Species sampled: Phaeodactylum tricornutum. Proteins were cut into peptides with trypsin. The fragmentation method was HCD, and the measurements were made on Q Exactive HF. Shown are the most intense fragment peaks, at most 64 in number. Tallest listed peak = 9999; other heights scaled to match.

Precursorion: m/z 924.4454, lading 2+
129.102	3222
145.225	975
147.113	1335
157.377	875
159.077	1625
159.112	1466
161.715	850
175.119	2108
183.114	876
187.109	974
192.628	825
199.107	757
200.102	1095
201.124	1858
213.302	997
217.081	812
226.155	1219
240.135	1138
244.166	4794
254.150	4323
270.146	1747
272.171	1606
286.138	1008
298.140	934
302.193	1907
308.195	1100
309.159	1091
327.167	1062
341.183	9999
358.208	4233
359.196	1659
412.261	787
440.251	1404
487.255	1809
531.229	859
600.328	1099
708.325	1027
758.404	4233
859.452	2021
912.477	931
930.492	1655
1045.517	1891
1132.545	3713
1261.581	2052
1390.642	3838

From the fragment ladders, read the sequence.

The precursor ion at m/z 924.4454 carries charge 2+, so its neutral mass is 1846.876 Da.

Starting from water plus a proton (19.018), the y series reads from the C-terminus:
y1 147.113: +128.095 = K
y2 244.166: +97.053 = P
y3 358.208: +114.042 = N
y4 487.255: +129.047 = E
y5 600.328: +113.073 = L/I
y7 758.404: +158.076 = a gap that could be A + S, or G + T
y8 859.452: +101.048 = T
y9 930.492: +71.040 = A
y10 1045.517: +115.025 = D
y11 1132.545: +87.028 = S
y12 1261.581: +129.036 = E
y13 1390.642: +129.061 = E
Interval from the last y ion to the full peptide (MH+): 457.24 = residues left unassigned

In the b series, reading runs from the N-terminus and begins at a proton (1.007):
b2 159.077: +158.070 = a gap that could be A + S, or G + T
b4 359.196: +200.119 = a gap that could be L/I + S, or T + V

From b 359.196, y 1390.642 and the neutral mass: 99.05 = V

Together the steps give <158.070><200.119>VEESDAT<158.076>LENPK, with each open stretch written as its mass. Read L as L or I.

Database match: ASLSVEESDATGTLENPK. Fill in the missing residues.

- AS: calculated 158.069, observed 158.070
- LS: calculated 200.116, observed 200.119
- GT: calculated 158.069, observed 158.076
Whole peptide: calculated 1846.880 Da, measured 1846.876.

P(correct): 99%
Peak identities: 129.10 [y1-H2O] | 147.11 [y1] | 159.08 [b2] | 159.11 [SV-CO internal] | 183.11 [SL-H2O internal] | 187.11 [SV internal] | 201.12 [SL internal] | 217.08 [ES internal] | 226.16 [y2-H2O] | 244.17 [y2] | 254.15 [b3-H2O] | 341.18 [b4-H2O] | 358.21 [y3] | 359.20 [b4] | 440.25 [b5-H2O] | 487.26 [y4] | 600.33 [y5] | 758.40 [y7] | 859.45 [y8] | 912.48 [y9-H2O] | 930.49 [y9] | 1045.52 [y10] | 1132.55 [y11] | 1261.58 [y12] | 1390.64 [y13]